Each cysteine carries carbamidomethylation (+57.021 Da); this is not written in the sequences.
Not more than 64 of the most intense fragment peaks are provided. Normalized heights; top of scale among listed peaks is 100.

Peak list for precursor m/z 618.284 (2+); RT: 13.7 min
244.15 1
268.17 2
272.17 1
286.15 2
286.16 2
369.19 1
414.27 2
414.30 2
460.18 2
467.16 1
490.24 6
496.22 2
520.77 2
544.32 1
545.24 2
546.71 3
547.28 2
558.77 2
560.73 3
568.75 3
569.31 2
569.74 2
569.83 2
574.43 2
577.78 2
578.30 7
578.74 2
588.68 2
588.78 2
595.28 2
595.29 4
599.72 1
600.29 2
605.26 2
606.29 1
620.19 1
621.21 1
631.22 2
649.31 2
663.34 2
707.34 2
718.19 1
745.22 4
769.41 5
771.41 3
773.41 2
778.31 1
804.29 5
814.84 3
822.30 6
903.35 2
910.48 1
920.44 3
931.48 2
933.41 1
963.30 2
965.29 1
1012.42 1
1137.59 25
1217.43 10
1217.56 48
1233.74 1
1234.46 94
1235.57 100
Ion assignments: 414.27 [y4+], 769.41 [y7+], 286.15 [b2+], 467.16 [b3+], 822.30 [b6+], 460.18 [b7++], 545.24 [b9++], 933.41 [y8-NH3+], 369.19 [b3-H3PO4+], 595.28 [b5-H3PO4+], 804.29 [b6-H2O+], 920.44 [b8-H3PO4+], 1235.57 [parent+]
Sequences that fit:
#1 ERT[+79.9663]PEEPVAK | 0.90
PTMs: phosphorylation on T3; Formula: C49H83N14O21P; Theoretical neutral mass: 1234.5595 Da; Bond coverage: 5 of 9; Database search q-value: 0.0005; Species: Homo sapiens; Precursor neutral mass: 1234.553 Da

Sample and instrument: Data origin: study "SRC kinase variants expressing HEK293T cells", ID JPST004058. Source species: Homo sapiens. Sample details: strain: HEK293T; material: cell lysate; extract: TiO2 phosphopeptide enrichment. The digesting enzyme was trypsin.